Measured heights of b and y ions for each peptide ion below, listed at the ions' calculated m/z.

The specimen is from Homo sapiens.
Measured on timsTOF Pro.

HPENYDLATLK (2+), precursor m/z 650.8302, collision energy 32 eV
235.1190 (0.936) b2+
361.2445 (0.419) y3+
545.3657 (0.661) y5+
660.3926 (0.403) y6+
756.2947 (0.323) b6+
869.3788 (0.758) b7+
937.4989 (0.709) y8+
940.4159 (0.903) b8+
1041.4636 (0.581) b9+
1066.5415 (0.161) y9+
1163.5942 (1.000) y10+

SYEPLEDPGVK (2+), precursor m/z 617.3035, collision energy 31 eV
251.1026 (0.717) b2+
303.2027 (0.859) y3+
400.2554 (1.000) y4+
515.2824 (0.848) y5+
644.3250 (0.891) y6+
757.4091 (0.739) y7+
834.3516 (0.326) b7+
854.4618 (0.739) y8+
983.5044 (0.467) y9+

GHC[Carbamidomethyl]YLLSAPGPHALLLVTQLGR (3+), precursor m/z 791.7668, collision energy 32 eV
195.0876 (0.511) b2+
355.1183 (1.000) b3+
473.2831 (0.532) y4+
518.1816 (0.065) b4+
574.3307 (0.151) y5+
610.8773 (0.216) y11++
631.2657 (0.295) b5+
659.4037 (0.345) y12++
673.3992 (0.259) y6+
681.3246 (0.309) b13++
736.4408 (0.568) y14++
744.3497 (0.130) b6+
771.9594 (0.245) y15++
786.4832 (0.173) y7+
794.4087 (0.137) b15++
815.4754 (1.000) y16++
831.3818 (0.216) b7+
872.0174 (0.360) y17++
899.5673 (0.734) y8+
900.4849 (0.374) b17++
902.4189 (0.288) b8+
928.5594 (0.331) y18++
1010.0911 (0.396) y19++
1012.6514 (0.237) y9+
1083.6885 (0.166) y10+
1090.1064 (0.216) y20++
1471.8744 (0.180) y14+

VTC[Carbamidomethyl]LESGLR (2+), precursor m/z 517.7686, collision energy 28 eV
345.2245 (0.500) y3+
432.2565 (0.418) y4+
561.2991 (0.692) y5+
674.3832 (1.000) y6+
834.4138 (0.760) y7+
935.4615 (0.459) y8+

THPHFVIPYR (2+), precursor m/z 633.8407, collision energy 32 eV
239.1139 (0.584) b2+
336.1666 (0.376) b3+
435.2350 (0.424) y3+
473.2256 (0.184) b4+
548.3191 (0.304) y4+
620.2939 (0.304) b5+
647.3875 (0.608) y5+
794.4559 (0.472) y6+
931.5148 (0.400) y7+
1028.5676 (1.000) y8+

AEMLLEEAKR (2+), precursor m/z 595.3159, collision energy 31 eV
201.0870 (0.636) b2+
332.1275 (0.426) b3+
374.2510 (0.287) y3+
445.2115 (0.651) b4+
503.2936 (0.636) y4+
558.2956 (0.194) b5+
632.3362 (0.907) y5+
745.4203 (0.946) y6+
858.5043 (1.000) y7+
989.5448 (0.295) y8+

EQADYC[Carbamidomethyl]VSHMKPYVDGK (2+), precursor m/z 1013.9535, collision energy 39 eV
444.1725 (0.408) b4+
678.3457 (1.000) y6+
937.4811 (0.184) y8+
1349.5613 (0.816) b11+
1583.7345 (0.612) y13+

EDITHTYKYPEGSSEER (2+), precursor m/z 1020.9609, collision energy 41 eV
664.2897 (0.183) y6+
890.3850 (0.750) y8+
988.4734 (0.550) b8+
1053.4484 (0.600) y9+
1181.5433 (1.000) y10+
1344.6067 (0.333) y11+

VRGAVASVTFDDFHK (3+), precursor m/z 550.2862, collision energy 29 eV
284.1717 (0.200) y2+
313.1983 (0.224) b3+
384.2354 (0.641) b4+
404.6848 (0.647) y6++
421.2481 (0.488) b9++
431.2401 (0.382) y3+
455.2087 (0.247) y7++
483.3038 (0.553) b5+
546.2671 (0.218) y4+
548.2589 (0.165) y9++
552.2958 (0.135) b11++
554.3409 (0.682) b6+
641.3729 (1.000) b7+
661.2940 (0.271) y5+
740.4413 (0.165) b8+
775.3915 (0.265) y14++
808.3624 (0.065) y6+
841.4890 (0.212) b9+
909.4101 (0.888) y7+
1008.4785 (0.341) y8+
1095.5105 (0.229) y9+

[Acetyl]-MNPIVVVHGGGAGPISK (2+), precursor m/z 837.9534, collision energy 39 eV
288.1013 (0.387) b2+
385.1540 (0.218) b3+
444.2816 (0.258) y4+
498.2381 (1.000) b4+
501.3031 (0.339) y5+
572.3402 (0.145) y6+
597.3065 (0.548) b5+
629.3617 (0.210) y7+
686.3832 (0.444) y8+
696.3749 (0.476) b6+
743.4046 (0.444) y9+
795.4433 (0.081) b7+
880.4636 (0.403) y10+
932.5023 (0.323) b8+
979.5320 (0.395) y11+
989.5237 (0.250) b9+
1046.5452 (0.073) b10+
1078.6003 (0.597) y12+
1174.6038 (0.218) b12+
1177.6688 (0.169) y13+
1231.6252 (0.290) b13+
1290.7528 (0.274) y14+
1387.8057 (0.468) y15+
1441.7621 (0.363) b15+

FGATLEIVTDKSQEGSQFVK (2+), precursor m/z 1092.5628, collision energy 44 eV
377.1819 (0.580) b4+
619.3086 (0.200) b6+
665.3617 (1.000) y6+
732.3926 (0.580) b7+
831.4611 (0.680) b8+
1137.5898 (0.860) y10+

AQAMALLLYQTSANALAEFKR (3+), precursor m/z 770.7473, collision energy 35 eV
271.1401 (0.969) b3+
579.3250 (0.781) y4+
586.3018 (0.312) b6+
668.3544 (0.453) y12++
749.8860 (0.969) y13++
862.9702 (0.359) y15++
919.5121 (0.578) y16++
955.0307 (1.000) y17++
1020.5510 (0.438) y18++
1056.0696 (0.734) y19++
1106.5953 (0.969) y10+
1207.6429 (0.141) y11+
1335.7015 (0.141) y12+

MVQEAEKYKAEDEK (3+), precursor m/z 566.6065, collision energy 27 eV
276.1554 (0.490) y2+
359.1747 (0.530) b3+
391.1823 (0.235) y3+
505.7613 (0.396) y8++
520.2249 (0.356) y4+
570.2826 (0.302) y9++
591.2620 (0.383) y5+
605.8011 (0.416) y10++
670.3224 (0.510) y11++
711.8321 (0.128) b12++
719.3570 (0.154) y6+
734.3517 (1.000) y12++
783.8859 (0.470) y13++
882.4203 (0.302) y7+
979.4553 (0.309) b8+
1010.5153 (0.128) y8+
1139.5579 (0.074) y9+
1210.5950 (0.275) y10+
1422.6570 (0.269) b12+

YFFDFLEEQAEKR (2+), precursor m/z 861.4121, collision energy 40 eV
303.2139 (0.839) y2+
311.1390 (0.893) b2+
458.2074 (0.179) b3+
573.2344 (1.000) b4+
631.3522 (0.714) y5+
720.3028 (0.571) b5+
760.3948 (0.179) y6+
833.3868 (0.322) b6+
889.4374 (0.768) y7+
1002.5214 (0.679) y8+
1091.4720 (0.786) b8+
1149.5898 (0.661) y9+
1264.6168 (0.196) y10+
1411.6852 (0.589) y11+
1547.7053 (0.339) b12+
1558.7537 (0.500) y12+